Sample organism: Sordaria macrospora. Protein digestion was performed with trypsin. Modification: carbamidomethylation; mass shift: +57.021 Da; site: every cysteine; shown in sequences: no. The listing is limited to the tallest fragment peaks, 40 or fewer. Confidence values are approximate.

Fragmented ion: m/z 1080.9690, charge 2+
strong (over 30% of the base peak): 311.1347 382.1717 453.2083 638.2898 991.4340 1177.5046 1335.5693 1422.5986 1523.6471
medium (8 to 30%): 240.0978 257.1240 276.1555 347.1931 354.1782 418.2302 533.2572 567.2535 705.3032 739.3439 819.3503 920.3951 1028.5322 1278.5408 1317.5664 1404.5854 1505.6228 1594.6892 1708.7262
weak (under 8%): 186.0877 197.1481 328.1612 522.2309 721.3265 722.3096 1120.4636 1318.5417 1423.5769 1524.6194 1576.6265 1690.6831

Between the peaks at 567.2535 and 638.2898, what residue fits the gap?
The match is alanine (A): gap 71.0363, residue mass 71.0371.

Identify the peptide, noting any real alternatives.
#1 (-17.03)-QQAAANATSGTGEATNGDDAAEK (prob. 99%)

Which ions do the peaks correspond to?
276.1555 [y2 +EK] | 347.1931 [y3 +A] | 418.2302 [y4 +A] | 533.2572 [y5 +D] | 705.3032 [y7 +GD] | 819.3503 [y8 +N] | 920.3951 [y9 +T] | 991.4340 [y10 +A] | 1177.5046 [y12 +GE] | 1278.5408 [y13 +T] | 1335.5693 [y14 +G] | 1422.5986 [y15 +S] | 1523.6471 [y16 +T] | 1594.6892 [y17 +A] | 1708.7262 [y18 +N] | 240.0978 [b2 +(-17.03)-QQ] | 311.1347 [b3 +A] | 382.1717 [b4 +A] | 453.2083 [b5 +A] | 567.2535 [b6 +N] | 638.2898 [b7 +A] | 739.3439 [b8 +T] | 1317.5664 [y14-H2O] | 1318.5417 [y14-NH3] | 1404.5854 [y15-H2O] | 1505.6228 [y16-H2O] | 721.3265 [b8-H2O] | 722.3096 [b8-NH3] | 354.1782 [a4] | 186.0877 [internal AN] | 257.1240 [internal AAN] | 328.1612 [internal AAAN]